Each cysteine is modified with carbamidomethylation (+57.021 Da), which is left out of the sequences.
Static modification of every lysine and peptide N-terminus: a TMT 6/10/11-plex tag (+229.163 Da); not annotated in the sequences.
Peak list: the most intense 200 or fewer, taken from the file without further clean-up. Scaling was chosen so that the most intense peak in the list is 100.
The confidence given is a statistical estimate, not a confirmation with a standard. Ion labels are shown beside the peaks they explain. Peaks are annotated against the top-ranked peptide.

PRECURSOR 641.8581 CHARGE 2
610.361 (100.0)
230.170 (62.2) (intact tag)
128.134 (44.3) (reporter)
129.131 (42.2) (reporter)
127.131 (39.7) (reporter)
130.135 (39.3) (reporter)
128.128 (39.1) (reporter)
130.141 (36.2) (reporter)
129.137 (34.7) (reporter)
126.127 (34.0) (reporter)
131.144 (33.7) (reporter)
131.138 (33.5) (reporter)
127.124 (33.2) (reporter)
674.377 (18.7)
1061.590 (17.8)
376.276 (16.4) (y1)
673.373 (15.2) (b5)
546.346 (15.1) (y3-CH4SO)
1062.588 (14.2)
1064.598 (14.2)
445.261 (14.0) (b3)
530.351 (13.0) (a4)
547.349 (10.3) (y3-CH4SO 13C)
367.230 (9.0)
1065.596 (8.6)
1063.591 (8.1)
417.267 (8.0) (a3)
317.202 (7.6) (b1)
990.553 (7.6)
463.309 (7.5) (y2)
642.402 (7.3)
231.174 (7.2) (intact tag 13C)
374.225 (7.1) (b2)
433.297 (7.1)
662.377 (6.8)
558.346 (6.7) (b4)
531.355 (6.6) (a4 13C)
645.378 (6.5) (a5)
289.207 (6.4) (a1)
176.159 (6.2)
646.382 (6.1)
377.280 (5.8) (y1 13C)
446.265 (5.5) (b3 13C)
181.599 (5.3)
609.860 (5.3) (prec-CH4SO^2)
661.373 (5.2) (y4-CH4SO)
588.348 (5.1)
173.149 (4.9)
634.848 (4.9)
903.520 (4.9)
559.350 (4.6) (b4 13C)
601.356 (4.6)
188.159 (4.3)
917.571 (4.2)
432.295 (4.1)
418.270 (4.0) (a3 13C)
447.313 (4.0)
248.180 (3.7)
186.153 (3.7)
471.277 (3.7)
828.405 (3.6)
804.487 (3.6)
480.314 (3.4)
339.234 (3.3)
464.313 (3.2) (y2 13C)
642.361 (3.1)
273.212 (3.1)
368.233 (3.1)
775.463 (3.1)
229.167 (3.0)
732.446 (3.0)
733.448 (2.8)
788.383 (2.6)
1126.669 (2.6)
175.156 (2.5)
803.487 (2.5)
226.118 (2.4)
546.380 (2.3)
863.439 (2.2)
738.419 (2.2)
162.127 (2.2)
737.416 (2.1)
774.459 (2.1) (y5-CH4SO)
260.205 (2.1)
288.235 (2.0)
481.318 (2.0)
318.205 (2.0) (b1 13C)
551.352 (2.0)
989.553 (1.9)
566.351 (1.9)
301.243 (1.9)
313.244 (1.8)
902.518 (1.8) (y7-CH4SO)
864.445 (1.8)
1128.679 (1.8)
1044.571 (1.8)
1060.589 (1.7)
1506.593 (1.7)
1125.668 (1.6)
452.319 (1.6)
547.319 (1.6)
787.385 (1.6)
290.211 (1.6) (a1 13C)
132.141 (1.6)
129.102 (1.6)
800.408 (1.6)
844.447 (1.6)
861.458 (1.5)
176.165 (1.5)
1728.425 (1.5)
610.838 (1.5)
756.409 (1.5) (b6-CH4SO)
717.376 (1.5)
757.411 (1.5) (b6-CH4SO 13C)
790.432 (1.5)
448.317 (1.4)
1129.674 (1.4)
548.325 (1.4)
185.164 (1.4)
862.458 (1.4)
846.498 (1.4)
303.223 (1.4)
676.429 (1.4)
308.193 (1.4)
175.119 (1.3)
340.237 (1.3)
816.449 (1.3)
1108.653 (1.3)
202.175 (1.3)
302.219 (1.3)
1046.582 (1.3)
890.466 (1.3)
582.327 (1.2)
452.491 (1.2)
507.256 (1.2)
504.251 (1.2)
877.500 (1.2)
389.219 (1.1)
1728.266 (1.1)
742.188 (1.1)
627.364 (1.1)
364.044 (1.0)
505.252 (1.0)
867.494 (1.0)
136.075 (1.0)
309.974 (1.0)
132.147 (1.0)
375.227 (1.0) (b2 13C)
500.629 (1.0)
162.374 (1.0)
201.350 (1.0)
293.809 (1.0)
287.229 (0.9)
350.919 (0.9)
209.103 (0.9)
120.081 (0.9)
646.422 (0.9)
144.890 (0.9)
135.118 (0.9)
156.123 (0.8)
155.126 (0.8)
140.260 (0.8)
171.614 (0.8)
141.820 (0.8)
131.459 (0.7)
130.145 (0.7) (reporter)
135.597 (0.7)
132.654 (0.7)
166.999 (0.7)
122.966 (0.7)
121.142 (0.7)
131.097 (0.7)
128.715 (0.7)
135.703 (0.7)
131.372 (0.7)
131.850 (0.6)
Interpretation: SGAIDM(ox)SK
Posterior probability: 99%
Formula: C48[13C]8H97N11[15N]2O18S | Calculated mass: 1281.7004 Da | Precursor mass error: +0.9 ppm | Matched intensity: 59% | Cleavages seen: 7 of 7 | Protein: Ankyrin 3 (Ank3, A0ABK0M8U1) | Residues: 3552-3559 | Protein's organism: Rattus norvegicus

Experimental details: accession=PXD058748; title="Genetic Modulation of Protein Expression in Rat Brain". The specimen is from Rattus norvegicus. Sample details: material: whole brain. Proteins were subjected to digestion with trypsin. Fragment spectra were generated by HCD and measured on Orbitrap Fusion.